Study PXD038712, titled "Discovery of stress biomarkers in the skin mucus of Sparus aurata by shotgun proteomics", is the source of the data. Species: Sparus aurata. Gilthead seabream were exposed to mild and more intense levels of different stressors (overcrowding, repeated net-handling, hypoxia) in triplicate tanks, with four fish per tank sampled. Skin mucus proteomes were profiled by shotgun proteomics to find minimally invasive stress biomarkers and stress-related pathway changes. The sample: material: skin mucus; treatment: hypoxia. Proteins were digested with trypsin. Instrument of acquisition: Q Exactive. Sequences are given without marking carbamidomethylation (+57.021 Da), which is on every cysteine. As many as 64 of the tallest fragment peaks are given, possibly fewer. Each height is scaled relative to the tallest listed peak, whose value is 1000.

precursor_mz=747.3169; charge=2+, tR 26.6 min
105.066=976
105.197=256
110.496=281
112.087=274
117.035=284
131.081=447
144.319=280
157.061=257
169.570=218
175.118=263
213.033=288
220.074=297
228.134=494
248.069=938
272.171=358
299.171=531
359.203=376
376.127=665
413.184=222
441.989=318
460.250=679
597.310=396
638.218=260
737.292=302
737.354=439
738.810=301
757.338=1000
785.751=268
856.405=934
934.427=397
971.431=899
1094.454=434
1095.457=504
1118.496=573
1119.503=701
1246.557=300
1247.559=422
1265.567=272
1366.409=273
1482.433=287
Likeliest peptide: SCQFDVCHTSPR - 99%
PTMs: only the fixed ones
Molecular formula: C60H92N20O21S2
Monoisotopic mass: 1492.6187 Da
Cleavages seen: 10 of 11
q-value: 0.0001
Residues whose order the peaks leave open: S1-C2
Assigned peaks:
757.34,y6
248.07,b2
856.41,y7
971.43,y8
1119.50,y9 isotope
460.25,y4
376.13,b3
1118.50,y9
1247.56,y10 isotope
597.31,y5
359.20,y3
272.17,y2
737.29,b6
1246.56,y10
220.07,a2
112.09,imm(R-17)
175.12,y1
638.22,b5